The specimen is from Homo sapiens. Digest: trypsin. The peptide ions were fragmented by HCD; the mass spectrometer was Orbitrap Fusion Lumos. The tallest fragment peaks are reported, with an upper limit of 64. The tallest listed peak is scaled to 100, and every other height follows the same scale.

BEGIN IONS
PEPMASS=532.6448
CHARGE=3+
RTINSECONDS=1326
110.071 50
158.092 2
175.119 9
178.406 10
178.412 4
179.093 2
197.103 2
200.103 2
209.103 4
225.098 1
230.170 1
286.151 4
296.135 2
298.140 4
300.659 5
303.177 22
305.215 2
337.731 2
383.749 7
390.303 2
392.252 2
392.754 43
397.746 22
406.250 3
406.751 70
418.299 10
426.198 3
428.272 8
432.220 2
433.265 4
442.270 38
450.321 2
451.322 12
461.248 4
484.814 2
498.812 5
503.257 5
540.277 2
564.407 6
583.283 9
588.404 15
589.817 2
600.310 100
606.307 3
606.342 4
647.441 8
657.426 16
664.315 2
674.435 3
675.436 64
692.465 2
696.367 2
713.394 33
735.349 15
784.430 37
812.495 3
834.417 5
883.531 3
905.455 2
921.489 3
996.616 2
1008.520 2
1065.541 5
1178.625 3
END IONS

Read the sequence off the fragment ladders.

The 3+ precursor ion, m/z 532.6448, has neutral mass 1594.913 Da.

The y ladder begins at 19.018 (water plus a proton) and is read from the C-terminus:
y1 175.119: +156.101 = R
y2 303.177: +128.058 = Q
y3 432.220: +129.043 = E
y4 503.257: +71.037 = A
y5 600.310: +97.053 = P
y6 713.394: +113.084 = L/I
y7 784.430: +71.036 = A
y8 921.489: +137.059 = H
y9 1008.520: +87.031 = S
y10 1065.541: +57.021 = G
y11 1178.625: +113.084 = L/I
Mass difference, last y ion to MH+: 417.29 = L/I with the terminal +304.21

b-ion series, N-terminus onward, starting at 1.007 (a proton):
b1 418.299: +417.292 = L/I with the terminal +304.21
b3 588.404: +170.105 = possibly A + V, or G + L/I
b4 675.436: +87.032 = S
b5 812.495: +137.059 = H
b6 883.531: +71.036 = A
b7 996.616: +113.085 = L/I

The matched peptide is [TMTpro]-LLGSHALPAEQR, calculated mass 1594.912 Da. Caveat: nothing in these steps tells L from I.

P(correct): 99%
Matched peaks: 110.071 (Imm-H); 158.092 (y(1)-NH3); 175.119 (y(1)); 197.103 (int SH-CO); 209.103 (int HA); 225.098 (int SH); 286.151 (y(2)-NH3); 296.135 (int SHA); 298.140 (int PAE); 300.659 (y(5) 2+); 303.177 (y(2)); 305.215 (whole tag); 390.303 (a(1)); 397.746 (b(5)-H2O 2+); 406.751 (b(5) 2+); 418.299 (b(1)); 426.198 (int PAEQ); 432.220 (y(3)); 433.265 (b(6)-H2O 2+); 442.270 (b(6) 2+); 461.248 (y(8) 2+); 498.812 (b(7) 2+); 503.257 (y(4)); 583.283 (y(5)-NH3); 588.404 (b(3)); 589.817 (y(11) 2+); 600.310 (y(5)); 647.441 (a(4)); 657.426 (b(4)-H2O); 675.436 (b(4)); 696.367 (y(6)-NH3); 713.394 (y(6)); 784.430 (y(7)); 812.495 (b(5)); 883.531 (b(6)); 921.489 (y(8)); 996.616 (b(7)); 1008.520 (y(9)); 1065.541 (y(10)); 1178.625 (y(11))